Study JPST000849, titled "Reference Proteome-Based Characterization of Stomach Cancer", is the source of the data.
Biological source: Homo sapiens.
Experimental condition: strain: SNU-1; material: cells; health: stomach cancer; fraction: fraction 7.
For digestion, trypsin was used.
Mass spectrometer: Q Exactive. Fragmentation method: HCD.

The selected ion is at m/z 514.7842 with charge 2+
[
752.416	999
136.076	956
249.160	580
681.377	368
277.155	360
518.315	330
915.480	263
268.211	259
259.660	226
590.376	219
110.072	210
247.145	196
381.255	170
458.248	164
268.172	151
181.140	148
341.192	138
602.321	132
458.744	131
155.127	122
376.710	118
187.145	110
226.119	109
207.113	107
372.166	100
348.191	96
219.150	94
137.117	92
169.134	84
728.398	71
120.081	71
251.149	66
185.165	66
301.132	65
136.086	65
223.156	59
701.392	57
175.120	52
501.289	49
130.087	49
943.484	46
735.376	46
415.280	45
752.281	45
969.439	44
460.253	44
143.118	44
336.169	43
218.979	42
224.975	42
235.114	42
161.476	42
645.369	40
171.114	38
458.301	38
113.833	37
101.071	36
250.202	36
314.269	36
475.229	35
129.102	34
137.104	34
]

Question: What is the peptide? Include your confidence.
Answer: LYAYHLSR(+6) - 99%

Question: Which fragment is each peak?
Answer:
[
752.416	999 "y6"
136.076	956 "imm(Y)"
249.160	580 "a2"
681.377	368 "y5"
277.155	360 "b2"
518.315	330 "y4"
915.480	263 "y7"
268.211	259 "n/a"
259.660	226 "y4^2"
590.376	219 "n/a"
110.072	210 "imm(H)"
247.145	196 "n/a"
381.255	170 "y3"
458.248	164 "y7^2"
268.172	151 "y2"
181.140	148 "y1"
341.192	138 "y5^2"
602.321	132 "n/a"
458.744	131 "n/a"
155.127	122 "n/a"
376.710	118 "y6^2"
187.145	110 "n/a"
226.119	109 "n/a"
207.113	107 "n/a"
372.166	100 "internal AYH"
348.191	96 "b3"
219.150	94 "n/a"
137.117	92 "n/a"
169.134	84 "n/a"
728.398	71 "n/a"
120.081	71 "n/a"
251.149	66 "internal HL"
185.165	66 "n/a"
301.132	65 "internal YH"
136.086	65 "n/a"
223.156	59 "internal HL-28"
701.392	57 "n/a"
175.120	52 "n/a"
501.289	49 "y4-17"
130.087	49 "n/a"
943.484	46 "n/a"
735.376	46 "n/a"
415.280	45 "n/a"
752.281	45 "n/a"
969.439	44 "n/a"
460.253	44 "n/a"
143.118	44 "n/a"
336.169	43 "n/a"
218.979	42 "n/a"
224.975	42 "n/a"
235.114	42 "n/a"
161.476	42 "n/a"
645.369	40 "n/a"
171.114	38 "n/a"
458.301	38 "n/a"
113.833	37 "n/a"
101.071	36 "n/a"
250.202	36 "n/a"
314.269	36 "n/a"
475.229	35 "n/a"
129.102	34 "n/a"
137.104	34 "n/a"
]

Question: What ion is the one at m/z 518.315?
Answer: The peak at m/z 518.315 comes from y4, that is, the last 4 residues (HLSR), charge 1+.

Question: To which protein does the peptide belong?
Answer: Dipeptidyl peptidase 3 (DPP3, Q9NY33), residues 32 to 39.

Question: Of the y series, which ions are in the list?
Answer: y1, y2, y3, y4, y5, y6 and y7.